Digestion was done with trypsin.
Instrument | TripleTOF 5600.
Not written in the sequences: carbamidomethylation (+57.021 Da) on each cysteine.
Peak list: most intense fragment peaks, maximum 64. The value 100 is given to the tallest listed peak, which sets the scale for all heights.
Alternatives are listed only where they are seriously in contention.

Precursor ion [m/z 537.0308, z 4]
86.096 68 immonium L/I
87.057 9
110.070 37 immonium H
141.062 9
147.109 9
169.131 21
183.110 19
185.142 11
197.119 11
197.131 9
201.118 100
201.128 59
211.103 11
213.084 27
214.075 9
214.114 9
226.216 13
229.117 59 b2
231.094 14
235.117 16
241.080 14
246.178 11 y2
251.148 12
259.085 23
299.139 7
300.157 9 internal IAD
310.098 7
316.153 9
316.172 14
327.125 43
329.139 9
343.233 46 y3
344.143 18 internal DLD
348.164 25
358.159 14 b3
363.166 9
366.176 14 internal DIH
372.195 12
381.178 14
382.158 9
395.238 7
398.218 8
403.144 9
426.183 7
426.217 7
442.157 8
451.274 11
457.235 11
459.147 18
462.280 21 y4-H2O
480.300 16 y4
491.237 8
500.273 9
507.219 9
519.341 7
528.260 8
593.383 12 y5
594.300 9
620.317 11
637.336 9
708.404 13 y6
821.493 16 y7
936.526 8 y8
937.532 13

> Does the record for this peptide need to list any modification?
Nope.

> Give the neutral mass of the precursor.
Applying (m/z − 1.00728) × 4 yields 2144.094 Da.

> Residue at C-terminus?
Lysine, K.

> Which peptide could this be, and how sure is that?
- DLEEIPDNVIADLDIHPVK	99%

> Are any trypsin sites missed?
No.